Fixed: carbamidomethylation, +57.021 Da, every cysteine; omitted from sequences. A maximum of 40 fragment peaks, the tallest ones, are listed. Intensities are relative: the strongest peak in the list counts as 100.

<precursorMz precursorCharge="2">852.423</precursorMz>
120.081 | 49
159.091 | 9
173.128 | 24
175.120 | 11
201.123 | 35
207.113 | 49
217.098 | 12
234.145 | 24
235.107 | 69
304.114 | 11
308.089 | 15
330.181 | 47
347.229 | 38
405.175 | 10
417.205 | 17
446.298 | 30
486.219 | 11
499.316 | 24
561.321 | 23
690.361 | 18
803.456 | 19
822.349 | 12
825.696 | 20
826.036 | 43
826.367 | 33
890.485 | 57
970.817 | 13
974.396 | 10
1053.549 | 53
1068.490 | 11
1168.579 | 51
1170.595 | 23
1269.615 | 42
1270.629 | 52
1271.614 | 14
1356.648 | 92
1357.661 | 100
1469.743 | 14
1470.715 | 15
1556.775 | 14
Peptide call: FSISTDYSLEDVLSK
Chance of being right: 0.99
Mods: none | Elemental formula: C76H118N16O28 | Backbone bonds with an ion: 13 of 14 | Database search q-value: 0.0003 | Measured neutral mass: 1702.831 Da | Residues the ladder does not order: S14-K15
Ion assignments: 120.081 -> immonium F; 173.128 -> int. SI-28; 201.123 -> int. SI; 207.113 -> a2; 217.098 -> b2-18; 234.145 -> y2; 235.107 -> b2; 304.114 -> int. STD; 330.181 -> b3-18; 347.229 -> y3; 446.298 -> y4; 561.321 -> y5; 690.361 -> y6; 803.456 -> y7; 890.485 -> y8; 1053.549 -> y9; 1168.579 -> y10; 1269.615 -> y11; 1270.629 -> y11 13C; 1356.648 -> y12; 1357.661 -> y12 13C; 1469.743 -> y13; 1470.715 -> b13; 1556.775 -> y14

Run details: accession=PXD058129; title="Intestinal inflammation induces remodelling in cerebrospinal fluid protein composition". Sample organism: Mus musculus. Experimental condition: material: cerebrospinal fluid; extract: ENRICH-iST bead enrichment. Proteolysis was carried out with trypsin. Spectrometer: Q Exactive.